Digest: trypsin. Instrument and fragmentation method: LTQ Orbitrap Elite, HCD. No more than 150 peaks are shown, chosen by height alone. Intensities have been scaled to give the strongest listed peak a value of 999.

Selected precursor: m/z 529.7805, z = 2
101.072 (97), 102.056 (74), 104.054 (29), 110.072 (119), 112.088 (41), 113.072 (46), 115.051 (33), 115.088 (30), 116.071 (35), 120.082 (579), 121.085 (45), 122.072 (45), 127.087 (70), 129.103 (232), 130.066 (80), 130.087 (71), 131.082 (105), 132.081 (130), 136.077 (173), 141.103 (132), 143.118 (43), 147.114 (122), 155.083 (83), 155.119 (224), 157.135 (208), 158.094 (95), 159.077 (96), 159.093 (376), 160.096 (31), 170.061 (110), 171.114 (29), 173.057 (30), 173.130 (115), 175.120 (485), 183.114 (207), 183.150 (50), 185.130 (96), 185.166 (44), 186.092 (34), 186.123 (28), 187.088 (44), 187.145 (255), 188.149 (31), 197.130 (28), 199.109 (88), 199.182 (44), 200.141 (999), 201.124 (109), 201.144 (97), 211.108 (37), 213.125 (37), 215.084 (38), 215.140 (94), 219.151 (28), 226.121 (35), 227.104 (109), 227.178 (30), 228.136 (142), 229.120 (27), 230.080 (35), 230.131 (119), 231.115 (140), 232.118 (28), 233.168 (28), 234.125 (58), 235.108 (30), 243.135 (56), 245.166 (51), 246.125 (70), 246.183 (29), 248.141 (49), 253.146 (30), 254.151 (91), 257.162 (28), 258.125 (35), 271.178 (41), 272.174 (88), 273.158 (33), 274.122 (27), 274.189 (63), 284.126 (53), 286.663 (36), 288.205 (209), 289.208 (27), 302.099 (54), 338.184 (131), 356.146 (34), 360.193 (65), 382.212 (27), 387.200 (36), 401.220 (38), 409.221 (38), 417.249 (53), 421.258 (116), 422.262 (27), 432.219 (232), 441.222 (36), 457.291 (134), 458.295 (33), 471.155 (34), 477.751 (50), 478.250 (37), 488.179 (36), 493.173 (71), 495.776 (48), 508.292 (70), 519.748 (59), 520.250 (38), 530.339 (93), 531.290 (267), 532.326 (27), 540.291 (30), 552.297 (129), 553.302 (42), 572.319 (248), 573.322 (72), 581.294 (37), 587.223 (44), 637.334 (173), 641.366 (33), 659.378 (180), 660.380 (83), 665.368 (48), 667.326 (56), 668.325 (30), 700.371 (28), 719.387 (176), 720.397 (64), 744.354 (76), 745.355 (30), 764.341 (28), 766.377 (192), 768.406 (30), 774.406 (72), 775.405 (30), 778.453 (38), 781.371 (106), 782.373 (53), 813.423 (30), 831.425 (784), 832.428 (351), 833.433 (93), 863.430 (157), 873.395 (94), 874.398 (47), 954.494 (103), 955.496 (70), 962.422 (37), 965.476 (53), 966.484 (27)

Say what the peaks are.
y1 175.120 | y2 288.205 | y3 417.249 | y5 659.378 | y6 774.406 | y7 831.425 | b2 228.136 | y1-NH3 158.094 | y2-NH3 271.178 | y5-H2O 641.366 | y7-H2O 813.423 | b2-NH3 211.108 | a2 200.141 | a3 257.162 | GDE internal 302.099 | imm. E 102.056 | imm. R-NH3 112.088 | a2 isotope 201.144 | y2 isotope 289.208 | y5 isotope 660.380 | y6 isotope 775.405 | y7 isotope 832.428 | y7 2nd isotope 833.433

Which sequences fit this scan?
NIGDELELR, 0.99
Further peaks fit a co-eluting peptide: QFNDMFVR/2 at m/z 528.75, with y2 274.189 | y3 421.258 | y4 552.297 | y5 667.326 | y6 781.371